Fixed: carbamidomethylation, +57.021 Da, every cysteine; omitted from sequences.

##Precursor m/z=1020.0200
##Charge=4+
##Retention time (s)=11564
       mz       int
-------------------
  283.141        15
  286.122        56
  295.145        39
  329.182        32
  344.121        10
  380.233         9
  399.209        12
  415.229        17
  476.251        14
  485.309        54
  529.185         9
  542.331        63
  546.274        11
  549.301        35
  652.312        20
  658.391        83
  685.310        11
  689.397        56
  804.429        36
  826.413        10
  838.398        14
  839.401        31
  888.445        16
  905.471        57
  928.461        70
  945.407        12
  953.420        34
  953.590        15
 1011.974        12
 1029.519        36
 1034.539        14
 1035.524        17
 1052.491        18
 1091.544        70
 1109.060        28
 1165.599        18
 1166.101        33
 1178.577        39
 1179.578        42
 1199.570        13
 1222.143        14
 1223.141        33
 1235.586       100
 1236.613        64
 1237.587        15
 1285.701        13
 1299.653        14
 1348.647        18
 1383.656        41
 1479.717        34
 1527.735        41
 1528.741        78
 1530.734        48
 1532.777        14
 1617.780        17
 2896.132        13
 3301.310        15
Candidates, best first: {"VAVNGVQLHYQQTGEGDHAVLLLPGMLGSGETDFGPQLK picked at isotope +1": "85%", "something unlisted": "15%"}
PTMs: none
Monoisotopic mass: 4075.0473 Da
Matched intensity: 43%
Bond coverage: 13 of 38
Protein: Serine hydrolase BPHL (BPHL, Q86WA6)
Taxon: Homo sapiens
Precursor neutral mass: 4076.051 Da (M+1 peak)
Residues the ladder does not order: V1-V6, Q7-L21, P24-G25, M26-L27, G30-E31, P36-K39
Interpreted peaks: y(4) = 485.309 | y(5) = 542.331 | y(6) = 689.397 | y(7) = 804.429 | y(8) = 905.471 | y(10) = 1091.544 | y(10)^2 = 546.274 | y(11) = 1178.577 | y(12) = 1235.586 | y(14) = 1479.717 | y(33)^3 = 1179.578 | b(21)^2 = 1109.060 | b(22)^2 = 1165.599 | b(23)^2 = 1222.143 | y(8)-NH3 = 888.445 | int. GPQ = 283.141 | int. PGM = 286.122 | int. LPGM = 399.209 | b(22)^2 isotope = 1166.101

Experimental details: Species sampled: Homo sapiens. Experimental condition: material: colon mucosa biopsy (sigmoid); clinical group: healthy control; method: nanoLC C18, Q Exactive Plus, positive DDA, label-free. The protein sample was treated with trypsin for digestion. Ion dissociation was performed by HCD.